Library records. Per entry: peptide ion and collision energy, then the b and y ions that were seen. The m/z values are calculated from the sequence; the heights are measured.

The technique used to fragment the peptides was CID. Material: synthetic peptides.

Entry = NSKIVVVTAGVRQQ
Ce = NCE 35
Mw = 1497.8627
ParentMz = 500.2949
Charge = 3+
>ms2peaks
    (1224.742,1) [b12]
    (969.573,47) [b10]
    (957.548,1) [y9]
    (912.551,20) [b9]
    (858.479,4) [y8]
    (841.514,77) [b8]
    (759.411,84) [y7]
    (740.466,170) [b7]
    (692.917,5) [y13 2+]
    (676.904,421) [b13 2+]
    (658.363,154) [y6]
    (649.401,8) [y12 2+]
    (641.398,123) [b6]
    (612.875,234) [b12 2+]
    (587.326,1000) [y5]
    (542.330,44) [b5]
    (534.824,195) [b11 2+]
    (530.305,266) [y4]
    (485.290,542) [b10 2+]
    (456.779,255) [b9 2+]
    (443.261,50) [b4]
    (431.236,240) [y3]
    (429.743,67) [y8 2+]
    (421.261,344) [b8 2+]
    (380.209,232) [y7 2+]
    (370.737,102) [b7 2+]
    (330.177,187) [b3]
    (329.685,187) [y6 2+]
    (321.203,23) [b6 2+]
    (294.167,55) [y5 2+]
    (275.135,44) [y2]
    (265.656,8) [y4 2+]
    (222.134,4) [b4 2+]
    (216.122,2) [y3 2+]
    (202.082,4) [b2]
    (147.076,17) [y1]

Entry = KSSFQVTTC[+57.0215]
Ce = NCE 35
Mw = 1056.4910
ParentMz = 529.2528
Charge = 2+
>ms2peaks
    (929.403,3) [y8]
    (879.457,753) [b8]
    (842.371,31) [y7]
    (778.409,708) [b7]
    (755.339,29) [y6]
    (677.362,1000) [b6]
    (608.271,134) [y5]
    (578.293,282) [b5]
    (480.212,279) [y4]
    (450.235,130) [b4]
    (440.232,9) [b8 2+]
    (389.708,4) [b7 2+]
    (381.144,598) [y3]
    (339.184,1) [b6 2+]
    (303.166,13) [b3]
    (280.096,464) [y2]
    (216.134,12) [b2]
    (179.048,352) [y1]

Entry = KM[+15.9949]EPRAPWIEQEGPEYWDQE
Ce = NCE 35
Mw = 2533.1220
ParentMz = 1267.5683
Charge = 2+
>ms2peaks
    (1957.911,21) [b16]
    (1876.802,20) [y15]
    (1805.765,33) [y14]
    (1794.848,52) [b15]
    (1708.713,2) [y13]
    (1665.805,6) [b14]
    (1568.753,43) [b13]
    (1522.633,22) [y12]
    (1511.731,165) [b12]
    (1409.549,33) [y11]
    (1382.688,42) [b11]
    (1280.507,28) [y10]
    (1254.630,40) [b10]
    (1203.521,56) [y19 2+]
    (1194.042,207) [b19 2+]
    (1152.448,33) [y9]
    (1130.012,1000) [b18 2+]
    (1130.003,1000) [y18 2+]
    (1125.587,85) [b9]
    (1072.499,173) [b17 2+]
    (1065.482,183) [y17 2+]
    (1023.405,229) [y8]
    (1016.955,12) [y16 2+]
    (1012.503,49) [b8]
    (979.459,89) [b16 2+]
    (966.384,77) [y7]
    (897.928,30) [b15 2+]
    (869.331,5) [y6]
    (833.406,23) [b14 2+]
    (826.424,3) [b7]
    (756.369,4) [b12 2+]
    (740.289,51) [y5]
    (729.371,29) [b6]
    (658.334,16) [b5]
    (627.819,2) [b10 2+]
    (577.225,33) [y4]
    (405.180,18) [b3]
    (391.146,7) [y3]

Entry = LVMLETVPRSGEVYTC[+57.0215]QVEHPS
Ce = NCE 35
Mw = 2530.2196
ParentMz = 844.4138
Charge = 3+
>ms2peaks
    (1835.903,1) [b16]
    (1675.872,5) [b15]
    (1574.825,18) [b14]
    (1492.637,3) [y13]
    (1411.761,41) [b13]
    (1405.605,1) [y12]
    (1348.584,7) [y11]
    (1312.693,24) [b12]
    (1219.541,13) [y10]
    (1213.596,3) [b21 2+]
    (1209.575,8) [y21 2+]
    (1183.650,6) [b11]
    (1165.069,304) [b20 2+]
    (1160.041,467) [y20 2+]
    (1126.629,10) [b10]
    (1120.473,116) [y9]
    (1096.540,526) [b19 2+]
    (1094.521,360) [y19 2+]
    (1037.979,580) [y18 2+]
    (1032.019,178) [b18 2+]
    (982.484,98) [b17 2+]
    (973.457,630) [y17 2+]
    (957.409,144) [y8]
    (922.933,224) [y16 2+]
    (918.455,19) [b16 2+]
    (883.496,8) [b8]
    (873.399,1000) [y15 2+]
    (856.362,88) [y7]
    (824.873,40) [y14 2+]
    (787.916,93) [b14 2+]
    (786.443,137) [b7]
    (746.822,9) [y13 2+]
    (706.384,105) [b13 2+]
    (703.306,6) [y12 2+]
    (696.331,42) [y6]
    (687.375,54) [b6]
    (656.850,39) [b12 2+]
    (610.274,38) [y10 2+]
    (592.329,7) [b11 2+]
    (586.327,79) [b5]
    (568.273,96) [y5]
    (560.740,68) [y9 2+]
    (520.302,4) [b9 2+]
    (479.208,31) [y8 2+]
    (469.204,57) [y4]
    (457.284,41) [b4]
    (428.685,11) [y7 2+]
    (344.200,34) [b3]
    (340.162,80) [y3]
    (235.106,2) [y4 2+]

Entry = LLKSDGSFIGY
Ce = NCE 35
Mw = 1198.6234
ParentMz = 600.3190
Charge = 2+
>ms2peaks
    (1086.547,37) [y10]
    (1018.557,391) [b10]
    (973.463,529) [y9]
    (961.535,1000) [b9]
    (848.451,406) [b8]
    (845.368,141) [y8]
    (758.336,32) [y7]
    (701.383,128) [b7]
    (643.309,54) [y6]
    (614.351,49) [b6]
    (586.287,49) [y5]
    (557.329,126) [b5]
    (543.777,36) [y10 2+]
    (509.782,365) [b10 2+]
    (499.255,120) [y4]
    (487.235,58) [y9 2+]
    (481.271,113) [b9 2+]
    (442.302,48) [b4]
    (424.729,37) [b8 2+]
    (355.270,49) [b3]
    (352.187,133) [y3]
    (351.195,1) [b7 2+]
    (279.168,3) [b5 2+]
    (239.103,504) [y2]
    (227.175,108) [b2]
    (182.081,151) [y1]

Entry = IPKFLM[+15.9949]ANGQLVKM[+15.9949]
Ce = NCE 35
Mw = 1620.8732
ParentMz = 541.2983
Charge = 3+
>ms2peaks
    (1328.740,15) [b12]
    (1136.580,3) [y10]
    (1116.587,12) [b10]
    (1023.496,3) [y9]
    (988.528,16) [b9]
    (931.507,112) [b8]
    (876.461,318) [y8]
    (817.464,62) [b7]
    (805.424,82) [y7]
    (754.902,1000) [y13 2+]
    (746.427,701) [b6]
    (728.921,272) [b13 2+]
    (706.375,260) [y12 2+]
    (691.381,198) [y6]
    (664.873,305) [b12 2+]
    (642.328,87) [y11 2+]
    (634.359,137) [y5]
    (615.339,151) [b11 2+]
    (599.392,84) [b5]
    (558.797,80) [b10 2+]
    (512.252,73) [y9 2+]
    (506.301,455) [y4]
    (494.768,170) [b9 2+]
    (486.307,245) [b4]
    (466.257,235) [b8 2+]
    (438.734,102) [y8 2+]
    (409.236,84) [b7 2+]
    (403.215,83) [y7 2+]
    (393.217,305) [y3]
    (373.717,75) [b6 2+]
    (346.194,46) [y6 2+]
    (339.239,28) [b3]
    (317.683,56) [y5 2+]
    (300.199,30) [b5 2+]
    (294.148,276) [y2]
    (211.144,21) [b2]
    (197.112,10) [y3 2+]
    (166.053,143) [y1]

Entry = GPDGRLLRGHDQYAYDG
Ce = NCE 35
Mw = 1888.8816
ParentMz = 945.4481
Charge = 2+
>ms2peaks
    (1407.665,13) [y12]
    (1294.581,11) [y11]
    (1181.497,7) [y10]
    (1174.608,130) [b11]
    (1059.581,19) [b10]
    (1025.396,19) [y9]
    (968.374,5) [y8]
    (922.522,15) [b9]
    (907.932,1000) [b16 2+]
    (868.411,74) [y15 2+]
    (865.500,24) [b8]
    (850.419,63) [b15 2+]
    (831.316,14) [y7]
    (810.898,522) [y14 2+]
    (782.387,14) [y13 2+]
    (768.887,25) [b14 2+]
    (733.368,17) [b13 2+]
    (716.289,176) [y6]
    (709.399,13) [b7]
    (704.336,3) [y12 2+]
    (651.837,25) [b12 2+]
    (647.794,4) [y11 2+]
    (596.315,10) [b6]
    (591.252,11) [y10 2+]
    (588.230,310) [y5]
    (587.807,310) [b11 2+]
    (530.294,19) [b10 2+]
    (513.202,5) [y9 2+]
    (483.231,10) [b5]
    (433.254,2) [b8 2+]
    (425.167,14) [y4]
    (354.130,8) [y3]
    (327.130,1) [b4]
    (270.108,1) [b3]

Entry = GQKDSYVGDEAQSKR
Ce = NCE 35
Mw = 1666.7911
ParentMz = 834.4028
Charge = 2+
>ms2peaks
    (1493.687,168) [b14]
    (1482.718,50) [y13]
    (1365.592,17) [b13]
    (1354.623,295) [y12]
    (1278.560,59) [b12]
    (1239.596,469) [y11]
    (1152.564,228) [y10]
    (1150.501,41) [b11]
    (1079.464,97) [b10]
    (989.501,553) [y9]
    (950.421,348) [b9]
    (890.433,1000) [y8]
    (805.892,14) [y14 2+]
    (778.373,323) [b7]
    (747.347,8) [b14 2+]
    (741.863,524) [y13 2+]
    (718.384,756) [y6]
    (679.305,134) [b6]
    (677.815,78) [y12 2+]
    (620.302,64) [y11 2+]
    (589.342,224) [y5]
    (540.236,3) [b10 2+]
    (518.305,46) [y4]
    (516.241,52) [b5]
    (495.254,15) [y9 2+]
    (429.209,182) [b4]
    (417.209,1) [y7 2+]
    (390.246,64) [y3]
    (314.182,31) [b3]
    (303.214,14) [y2]

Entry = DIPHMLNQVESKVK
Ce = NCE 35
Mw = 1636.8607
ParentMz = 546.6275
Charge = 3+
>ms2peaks
    (1312.704,1) [y11]
    (1264.599,1) [b11]
    (1177.567,1) [b10]
    (1175.645,6) [y10]
    (1048.524,1) [b9]
    (1044.605,1) [y9]
    (949.456,21) [b8]
    (931.521,2) [y8]
    (821.397,7) [b7]
    (817.478,7) [y7]
    (746.385,31) [b13 2+]
    (707.354,16) [b6]
    (705.382,1000) [y12 2+]
    (696.851,71) [b12 2+]
    (689.419,62) [y6]
    (656.856,43) [y11 2+]
    (632.803,22) [b11 2+]
    (594.270,9) [b5]
    (590.351,85) [y5]
    (589.287,10) [b10 2+]
    (524.766,55) [b9 2+]
    (522.806,11) [y9 2+]
    (475.232,31) [b8 2+]
    (466.264,20) [y8 2+]
    (463.230,6) [b4]
    (461.308,39) [y4]
    (409.243,10) [y7 2+]
    (374.276,12) [y3]
    (354.181,2) [b6 2+]
    (345.213,9) [y6 2+]
    (326.171,6) [b3]
    (246.181,9) [y2]
    (232.119,1) [b4 2+]
    (231.158,3) [y4 2+]
    (229.118,45) [b2]

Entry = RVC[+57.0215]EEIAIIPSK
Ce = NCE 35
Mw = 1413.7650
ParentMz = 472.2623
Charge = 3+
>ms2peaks
    (999.572,1) [y9]
    (971.498,56) [b8]
    (870.529,3) [y8]
    (858.414,200) [b7]
    (787.377,417) [b6]
    (741.487,110) [y7]
    (674.293,768) [b5]
    (634.837,14) [b11 2+]
    (628.403,998) [y6]
    (591.321,23) [b10 2+]
    (580.305,13) [y10 2+]
    (557.366,1000) [y5]
    (545.250,55) [b4]
    (542.795,358) [b9 2+]
    (500.290,3) [y9 2+]
    (486.253,250) [b8 2+]
    (444.282,534) [y4]
    (435.768,41) [y8 2+]
    (429.711,924) [b7 2+]
    (416.207,45) [b3]
    (394.192,831) [b6 2+]
    (371.247,332) [y7 2+]
    (337.650,198) [b5 2+]
    (331.198,376) [y3]
    (314.705,370) [y6 2+]
    (279.186,89) [y5 2+]
    (273.129,12) [b4 2+]
    (256.177,20) [b2]
    (234.145,9) [y2]
    (222.644,11) [y4 2+]
    (147.113,25) [y1]